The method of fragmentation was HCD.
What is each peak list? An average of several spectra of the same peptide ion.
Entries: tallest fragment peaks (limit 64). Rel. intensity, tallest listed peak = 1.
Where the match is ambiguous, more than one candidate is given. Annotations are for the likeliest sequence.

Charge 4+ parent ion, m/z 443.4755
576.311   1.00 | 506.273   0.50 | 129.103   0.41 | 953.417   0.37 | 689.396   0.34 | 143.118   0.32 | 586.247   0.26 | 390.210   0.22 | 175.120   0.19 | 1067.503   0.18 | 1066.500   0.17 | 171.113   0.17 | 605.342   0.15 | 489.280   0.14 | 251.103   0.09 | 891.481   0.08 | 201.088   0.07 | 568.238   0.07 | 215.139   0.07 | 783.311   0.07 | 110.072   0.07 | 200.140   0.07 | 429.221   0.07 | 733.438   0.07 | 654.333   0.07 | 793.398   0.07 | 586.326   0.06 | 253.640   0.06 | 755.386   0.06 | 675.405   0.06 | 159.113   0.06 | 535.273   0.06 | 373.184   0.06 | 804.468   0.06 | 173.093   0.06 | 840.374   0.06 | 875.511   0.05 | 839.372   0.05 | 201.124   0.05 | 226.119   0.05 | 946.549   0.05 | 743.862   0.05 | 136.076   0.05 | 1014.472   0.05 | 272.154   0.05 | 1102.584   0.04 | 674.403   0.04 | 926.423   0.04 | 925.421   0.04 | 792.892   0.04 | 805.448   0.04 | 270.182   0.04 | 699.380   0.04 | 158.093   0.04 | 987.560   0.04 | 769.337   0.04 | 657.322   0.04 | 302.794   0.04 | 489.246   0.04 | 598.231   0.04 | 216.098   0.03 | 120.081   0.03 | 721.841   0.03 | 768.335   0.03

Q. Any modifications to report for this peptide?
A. Yes. Reportable: oxidation on M4.

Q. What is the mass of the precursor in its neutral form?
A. Neutral mass: 1769.873 Da; formula: (m/z − 1.00728) × 4.

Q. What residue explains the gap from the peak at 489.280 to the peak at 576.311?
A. Between the peaks lies a gap of 87.031, matching serine (S), for which the residue mass is 87.032.

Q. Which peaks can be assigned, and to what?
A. 175.120 y1 +R, 390.210 y3 +SQ, 489.280 y4 +V, 576.311 y5 +S, 689.396 y6 +I, 987.560 y9 +ANI, 1102.584 y10 +D, 171.113 b2 +AV, 270.182 b3 +V, 158.093 y1-NH3, 373.184 y3-NH3, 143.118 a2, 110.072 imm. H

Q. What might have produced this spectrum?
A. AVVM(+15.99)DHDANIISVSQR
Certainty: 0.95